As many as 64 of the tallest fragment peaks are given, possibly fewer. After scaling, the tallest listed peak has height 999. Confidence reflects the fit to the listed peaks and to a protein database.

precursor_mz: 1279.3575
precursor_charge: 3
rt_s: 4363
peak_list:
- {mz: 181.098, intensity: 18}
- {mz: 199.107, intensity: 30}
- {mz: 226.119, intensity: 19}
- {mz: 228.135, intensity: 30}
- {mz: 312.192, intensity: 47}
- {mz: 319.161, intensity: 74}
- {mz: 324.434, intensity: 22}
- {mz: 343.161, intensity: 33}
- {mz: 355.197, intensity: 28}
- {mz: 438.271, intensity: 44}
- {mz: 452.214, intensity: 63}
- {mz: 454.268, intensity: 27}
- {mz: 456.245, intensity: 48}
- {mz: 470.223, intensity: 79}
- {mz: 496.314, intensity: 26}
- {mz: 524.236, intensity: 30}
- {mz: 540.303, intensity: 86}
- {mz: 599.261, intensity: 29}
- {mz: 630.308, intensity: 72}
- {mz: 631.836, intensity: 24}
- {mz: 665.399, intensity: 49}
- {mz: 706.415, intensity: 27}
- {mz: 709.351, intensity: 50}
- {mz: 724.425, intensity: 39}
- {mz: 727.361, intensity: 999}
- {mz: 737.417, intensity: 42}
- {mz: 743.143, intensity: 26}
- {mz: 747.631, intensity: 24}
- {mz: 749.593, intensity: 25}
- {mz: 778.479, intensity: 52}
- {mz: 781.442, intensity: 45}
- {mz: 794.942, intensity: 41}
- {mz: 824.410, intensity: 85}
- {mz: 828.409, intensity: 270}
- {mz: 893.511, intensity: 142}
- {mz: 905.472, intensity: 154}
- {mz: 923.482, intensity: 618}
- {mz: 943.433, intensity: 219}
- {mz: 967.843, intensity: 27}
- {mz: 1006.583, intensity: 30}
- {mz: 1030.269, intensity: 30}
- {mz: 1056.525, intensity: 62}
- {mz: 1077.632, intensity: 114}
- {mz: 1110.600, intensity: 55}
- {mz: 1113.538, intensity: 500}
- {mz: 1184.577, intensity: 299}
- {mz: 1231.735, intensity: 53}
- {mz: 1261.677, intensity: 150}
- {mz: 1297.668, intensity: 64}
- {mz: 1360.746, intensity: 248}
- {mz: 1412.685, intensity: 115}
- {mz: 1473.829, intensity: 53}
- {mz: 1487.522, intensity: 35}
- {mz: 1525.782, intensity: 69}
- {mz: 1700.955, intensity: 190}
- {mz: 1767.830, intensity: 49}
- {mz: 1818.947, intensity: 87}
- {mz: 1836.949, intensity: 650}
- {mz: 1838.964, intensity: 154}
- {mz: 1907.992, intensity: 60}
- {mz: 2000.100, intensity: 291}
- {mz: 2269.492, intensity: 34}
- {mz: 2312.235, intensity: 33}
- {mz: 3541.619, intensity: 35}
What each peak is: 319.16 is y3 | 630.31 is y6 | 727.36 is y7 | 828.41 is y8 | 943.43 is y9 | 1056.53 is y10 | 1113.54 is y11 | 1184.58 is y12 | 1297.67 is y13 | 1412.69 is y14 | 1525.78 is y15 | 1836.95 is y18 | 1907.99 is y19 | 470.22 is b5 | 824.41 is b9 | 923.48 is b10 | 1261.68 is b13 | 1360.75 is b14 | 1473.83 is b15 | 1700.96 is b17 | 2000.10 is b20 | 709.35 is y7-H2O | 1818.95 is y18-H2O | 452.21 is b5-H2O | 905.47 is b10-H2O | 181.10 is int(PT-H2O) | 199.11 is int(PT) | 226.12 is int(PQ) | 228.14 is int(LN) | 312.19 is int(PTI) | 343.16 is int(NID) | 355.20 is int(PGSI) | 438.27 is int(IVPQ) | 454.27 is int(PGSIV) | 456.25 is int(LNID) | 524.24 is int(PPDVD) | 540.30 is int(PTILD) | 665.40 is int(PQIVLN)
Top hit: GPSVEPGSIVPQIVLNIDLAPTILDIAGLDTPPDVDGK
Est. probability: 99%
Modifications: none | Molecular formula: C172H283N41O57 | Mass error: +0.0 ppm | Matched intensity: 83% | Bonds covered: 20 of 37 | Source protein: Extracellular sulfatase Sulf-1 (SULF1, Q8IWU6) | Location: 346-383 | Species: Homo sapiens | Measured neutral mass: 3835.051 Da

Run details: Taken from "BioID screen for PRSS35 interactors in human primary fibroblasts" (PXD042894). The biological material was derived from Homo sapiens. Streptavidin pull-down of biotinylated proteins, on-bead trypsin digestion, peptides in 0.1% formic acid; NanoAcquity UPLC coupled to Q Exactive HF, LC-MS/MS. The peptides come from proteins digested with trypsin. Acquisition instrument: Q Exactive HF.